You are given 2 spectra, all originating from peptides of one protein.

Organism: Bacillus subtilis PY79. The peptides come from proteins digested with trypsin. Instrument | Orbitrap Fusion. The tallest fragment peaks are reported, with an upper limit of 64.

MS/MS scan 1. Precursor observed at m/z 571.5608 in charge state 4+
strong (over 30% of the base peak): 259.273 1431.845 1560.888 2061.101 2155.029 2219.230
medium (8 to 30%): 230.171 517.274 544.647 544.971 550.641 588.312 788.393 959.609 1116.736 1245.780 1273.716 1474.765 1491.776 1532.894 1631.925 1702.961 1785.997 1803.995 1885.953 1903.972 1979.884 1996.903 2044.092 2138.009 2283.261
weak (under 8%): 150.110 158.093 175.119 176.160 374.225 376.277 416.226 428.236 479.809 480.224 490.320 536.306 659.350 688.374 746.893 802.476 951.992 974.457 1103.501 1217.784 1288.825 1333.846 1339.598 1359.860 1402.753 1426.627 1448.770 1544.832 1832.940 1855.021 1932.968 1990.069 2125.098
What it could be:
- [TMT6plex]-GK[TMT6plex]K[TMT6plex]DEADEAATSAM[Oxidation]R 0.99
Ion assignments:
158.093  y1-17
175.119  y1
230.171  intact tag
416.226  y4-64
480.224  y4
517.274  y5-64
544.647  b9^3+
588.312  y6-64
659.350  y7-64
788.393  y8-64
974.457  y10-64
1103.501  y11-64
1116.736  b4
1217.784  a5
1245.780  b5
1431.845  b7
1532.894  a8
1560.888  b8
1631.925  b9
1702.961  b10
1785.997  b11-18
1803.995  b11

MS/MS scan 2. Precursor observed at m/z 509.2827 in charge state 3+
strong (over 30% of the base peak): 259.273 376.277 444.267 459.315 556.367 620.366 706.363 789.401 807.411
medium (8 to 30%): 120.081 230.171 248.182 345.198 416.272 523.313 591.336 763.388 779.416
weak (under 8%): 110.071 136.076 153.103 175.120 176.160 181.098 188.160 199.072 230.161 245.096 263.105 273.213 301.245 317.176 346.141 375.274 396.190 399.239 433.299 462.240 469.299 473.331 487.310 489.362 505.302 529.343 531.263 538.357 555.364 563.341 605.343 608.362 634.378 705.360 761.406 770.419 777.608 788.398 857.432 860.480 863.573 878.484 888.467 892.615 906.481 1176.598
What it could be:
- [TMT6plex]-DVFDTVPM[Oxidation]K[TMT6plex] 0.99
Ion assignments:
120.081  imm(F)
230.171  intact tag
245.096  int(PM[Oxidation])
263.105  int(FD)
345.198  b1
376.277  y1
416.272  a2
444.267  b2
459.315  y2-64
505.302  y2-18
523.313  y2
556.367  y3-64
563.341  a3
591.336  b3
620.366  y3
706.363  b4
779.416  a5
789.401  b5-18
807.411  b5
878.484  a6
888.467  b6-18
906.481  b6

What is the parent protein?
Fructose-1,6-bisphosphatase class 2 (glpX, Q03224).

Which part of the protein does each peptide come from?
GKKDEADEAATSAMR (27-41), DVFDTVPMK (42-50).

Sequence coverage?
covered=24; length=321 residues; coverage=7%